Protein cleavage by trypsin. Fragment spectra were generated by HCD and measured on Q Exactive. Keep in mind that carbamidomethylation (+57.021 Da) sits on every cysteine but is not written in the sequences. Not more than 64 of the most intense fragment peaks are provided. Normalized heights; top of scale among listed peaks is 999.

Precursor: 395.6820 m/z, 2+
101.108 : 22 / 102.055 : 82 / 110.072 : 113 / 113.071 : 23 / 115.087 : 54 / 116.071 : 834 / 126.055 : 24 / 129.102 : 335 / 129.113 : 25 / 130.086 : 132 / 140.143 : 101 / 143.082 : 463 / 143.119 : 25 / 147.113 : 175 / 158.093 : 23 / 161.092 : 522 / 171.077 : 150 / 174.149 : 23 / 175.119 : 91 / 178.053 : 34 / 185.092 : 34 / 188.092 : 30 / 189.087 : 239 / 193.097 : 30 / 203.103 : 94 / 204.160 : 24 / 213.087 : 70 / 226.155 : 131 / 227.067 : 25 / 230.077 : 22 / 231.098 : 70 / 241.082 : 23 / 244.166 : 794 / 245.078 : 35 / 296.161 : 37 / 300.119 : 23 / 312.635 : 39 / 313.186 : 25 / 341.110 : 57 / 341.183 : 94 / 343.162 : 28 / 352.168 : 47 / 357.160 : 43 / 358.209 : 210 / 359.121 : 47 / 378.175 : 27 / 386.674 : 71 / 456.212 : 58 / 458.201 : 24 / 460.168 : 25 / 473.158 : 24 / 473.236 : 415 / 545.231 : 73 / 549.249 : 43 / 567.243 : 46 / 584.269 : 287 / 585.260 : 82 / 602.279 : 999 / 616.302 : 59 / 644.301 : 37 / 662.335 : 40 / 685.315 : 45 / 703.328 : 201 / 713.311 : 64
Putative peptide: STEDNPK
Est. probability: 0.99
PTMs: none; Calculated monoisotopic mass: 789.3505 Da; Precursor mass error: -1.3 ppm; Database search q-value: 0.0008
Assigned peaks:
602.279 → y5
244.166 → y2
161.092 → a2
473.236 → y4
129.102 → y1-H2O
584.269 → y5-H2O
189.087 → b2
358.209 → y3
703.328 → y6
147.113 → y1
171.077 → b2-H2O
130.086 → y1-NH3
226.155 → y2-H2O
341.183 → y3-NH3
203.103 → internal TE-CO
102.055 → imm E
386.674 → prec-H2O 2+
213.087 → internal TE-H2O
231.098 → internal TE
456.212 → y4-NH3
341.110 → internal EDN-H2O
352.168 → y6 2+
359.121 → internal EDN
685.315 → y6-H2O
245.078 → internal ED
343.162 → y6-H2O 2+
460.168 → internal TEDN
227.067 → internal ED-H2O
300.119 → b3-H2O
101.108 → imm K
230.077 → internal DN